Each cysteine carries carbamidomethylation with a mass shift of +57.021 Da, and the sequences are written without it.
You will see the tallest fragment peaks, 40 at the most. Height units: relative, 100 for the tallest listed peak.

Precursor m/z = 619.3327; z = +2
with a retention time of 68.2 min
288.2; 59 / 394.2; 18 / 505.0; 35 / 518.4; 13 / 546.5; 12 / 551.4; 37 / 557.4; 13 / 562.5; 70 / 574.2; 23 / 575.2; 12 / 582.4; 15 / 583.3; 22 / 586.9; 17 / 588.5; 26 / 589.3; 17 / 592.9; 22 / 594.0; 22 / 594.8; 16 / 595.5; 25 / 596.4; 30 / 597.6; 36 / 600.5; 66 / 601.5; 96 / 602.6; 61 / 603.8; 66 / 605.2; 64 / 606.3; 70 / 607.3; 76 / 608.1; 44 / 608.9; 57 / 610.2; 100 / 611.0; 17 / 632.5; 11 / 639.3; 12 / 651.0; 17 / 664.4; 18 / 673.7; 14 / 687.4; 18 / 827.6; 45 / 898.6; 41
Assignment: NPQAYLYLQK
Assignment confidence: confident
Modified residues: none | Molecular formula: C58H88N14O16 | Calculated monoisotopic mass: 1236.6503 Da | Mass error: +0.5 ppm | Matched intensity: 27% | Bonds covered: 5 of 9 | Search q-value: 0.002 | Taxon: Saccharomyces cerevisiae | Measured neutral mass: 1236.651 Da
Fragment ions: b4-17 (394.2), y4 (551.4), b5-17 (557.4), y9^2+ (562.5), b5 (574.2), parent-18^2+ (610.2), y5 (664.4), b6 (687.4), y6 (827.6), y7 (898.6)

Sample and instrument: Organism: Saccharomyces cerevisiae. Sample details: material: mother cells; treatment: alpha-factor synchronization; time: one cell cycle after G1 release; fraction: fraction 20. Proteolysis: trypsin. The spectra were recorded on LTQ Orbitrap. Fragments were measured at unit resolution, so match them within 0.5 m/z.